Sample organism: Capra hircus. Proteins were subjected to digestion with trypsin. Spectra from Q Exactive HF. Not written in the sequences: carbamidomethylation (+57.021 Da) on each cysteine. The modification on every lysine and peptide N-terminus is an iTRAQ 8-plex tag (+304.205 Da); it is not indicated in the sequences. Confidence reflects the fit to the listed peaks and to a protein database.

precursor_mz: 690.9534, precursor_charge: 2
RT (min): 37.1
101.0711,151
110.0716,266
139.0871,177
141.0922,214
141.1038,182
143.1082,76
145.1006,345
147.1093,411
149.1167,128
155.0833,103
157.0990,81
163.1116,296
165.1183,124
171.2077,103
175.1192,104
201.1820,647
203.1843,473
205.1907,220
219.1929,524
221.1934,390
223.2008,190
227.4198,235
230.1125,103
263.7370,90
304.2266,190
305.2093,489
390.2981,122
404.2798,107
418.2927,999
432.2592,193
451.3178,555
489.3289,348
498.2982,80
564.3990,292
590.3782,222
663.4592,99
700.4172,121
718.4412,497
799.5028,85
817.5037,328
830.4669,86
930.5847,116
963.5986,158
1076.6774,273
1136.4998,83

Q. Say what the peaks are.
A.
451.32,y1
564.40,y2
663.46,y3
963.60,y6
418.29,b1
489.33,b2
590.38,b3
718.44,b4
817.50,b5
930.58,b6
700.42,b4-18
799.50,b5-18
390.30,a1
101.07,imm(Q)
305.21,whole tag

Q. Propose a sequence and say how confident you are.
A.
1) LATQVIK (very strong)

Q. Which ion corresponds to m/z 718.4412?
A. The peak at m/z 718.4412 is the ion b4, which here means the first 4 residues (LATQ), charge 1+.

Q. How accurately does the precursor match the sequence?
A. The calculated value is m/z 690.9554, and the resulting error is -2.8 ppm.

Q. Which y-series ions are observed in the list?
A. y1, y2, y3 and y6.

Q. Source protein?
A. Vacuolar protein sorting 13 homolog C (VPS13C, A0A452FH58), residues 181 to 187 (other genes whose proteins hold it: 1).